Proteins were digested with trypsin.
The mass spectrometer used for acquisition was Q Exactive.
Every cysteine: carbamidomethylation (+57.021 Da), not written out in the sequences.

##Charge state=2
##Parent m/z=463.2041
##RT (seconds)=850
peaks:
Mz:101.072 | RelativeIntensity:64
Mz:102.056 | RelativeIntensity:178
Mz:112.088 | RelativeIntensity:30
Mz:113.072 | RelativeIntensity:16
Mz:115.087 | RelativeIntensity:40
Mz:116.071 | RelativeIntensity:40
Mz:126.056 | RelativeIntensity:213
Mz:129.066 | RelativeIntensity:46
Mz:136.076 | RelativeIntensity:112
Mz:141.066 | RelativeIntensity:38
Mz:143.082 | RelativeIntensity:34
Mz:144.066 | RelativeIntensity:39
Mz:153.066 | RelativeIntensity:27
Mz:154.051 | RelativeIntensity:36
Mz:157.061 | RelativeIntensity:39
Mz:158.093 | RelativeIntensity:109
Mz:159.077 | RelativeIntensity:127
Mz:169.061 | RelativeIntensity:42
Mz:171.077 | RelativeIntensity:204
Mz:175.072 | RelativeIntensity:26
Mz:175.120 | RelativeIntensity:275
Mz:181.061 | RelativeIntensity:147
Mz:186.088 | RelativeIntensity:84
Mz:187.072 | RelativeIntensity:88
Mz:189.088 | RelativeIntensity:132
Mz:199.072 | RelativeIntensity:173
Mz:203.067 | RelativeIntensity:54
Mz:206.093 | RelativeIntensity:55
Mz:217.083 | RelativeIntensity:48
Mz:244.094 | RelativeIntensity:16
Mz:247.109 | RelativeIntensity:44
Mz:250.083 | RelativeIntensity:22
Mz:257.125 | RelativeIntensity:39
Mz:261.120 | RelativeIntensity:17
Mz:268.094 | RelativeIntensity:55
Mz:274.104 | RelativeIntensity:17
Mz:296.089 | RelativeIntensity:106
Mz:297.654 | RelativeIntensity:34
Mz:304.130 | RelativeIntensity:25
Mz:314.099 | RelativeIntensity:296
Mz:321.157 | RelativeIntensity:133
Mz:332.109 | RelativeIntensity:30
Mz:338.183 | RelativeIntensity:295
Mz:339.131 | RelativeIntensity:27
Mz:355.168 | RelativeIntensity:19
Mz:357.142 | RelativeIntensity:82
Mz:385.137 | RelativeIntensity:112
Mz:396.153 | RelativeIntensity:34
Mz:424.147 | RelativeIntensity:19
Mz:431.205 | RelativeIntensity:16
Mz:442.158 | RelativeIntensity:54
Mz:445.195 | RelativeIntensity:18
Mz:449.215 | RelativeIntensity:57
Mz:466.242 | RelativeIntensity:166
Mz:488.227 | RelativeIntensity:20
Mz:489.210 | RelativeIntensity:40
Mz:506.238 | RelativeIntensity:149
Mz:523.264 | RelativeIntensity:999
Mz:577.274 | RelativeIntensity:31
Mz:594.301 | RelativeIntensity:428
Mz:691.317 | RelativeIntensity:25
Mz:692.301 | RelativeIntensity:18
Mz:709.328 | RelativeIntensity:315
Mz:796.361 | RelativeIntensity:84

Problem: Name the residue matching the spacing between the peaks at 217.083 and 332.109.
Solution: Observed 115.026, residue mass 115.027, matched to aspartate (D).

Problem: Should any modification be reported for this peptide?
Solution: Negative.

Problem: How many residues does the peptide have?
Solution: Peptide length = 8 residues.

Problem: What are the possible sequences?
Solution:
  ESDAGQYR - 99%

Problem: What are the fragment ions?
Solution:
175.120  y1
338.183  y2
466.242  y3
523.264  y4
594.301  y5
297.654  y5²⁺
709.328  y6
355.168  y6²⁺
796.361  y7
217.083  b2
332.109  b3
158.093  y1-NH3
321.157  y2-NH3
449.215  y3-NH3
506.238  y4-NH3
577.274  y5-NH3
691.317  y6-H2O
692.301  y6-NH3
199.072  b2-H2O
314.099  b3-H2O
385.137  b4-H2O
442.158  b5-H2O
102.056  a1
189.088  a2
129.066  internal-AG
159.077  internal-DA-CO
175.072  internal-SD-CO
186.088  internal-GQ
187.072  internal-DA
203.067  internal-SD
244.094  internal-DAG
257.125  internal-AGQ
274.104  internal-SDA
101.072  imm Q
112.088  imm R-NH3
136.076  imm Y

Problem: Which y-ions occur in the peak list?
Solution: y1, y2, y3, y4, y5, y6 and y7.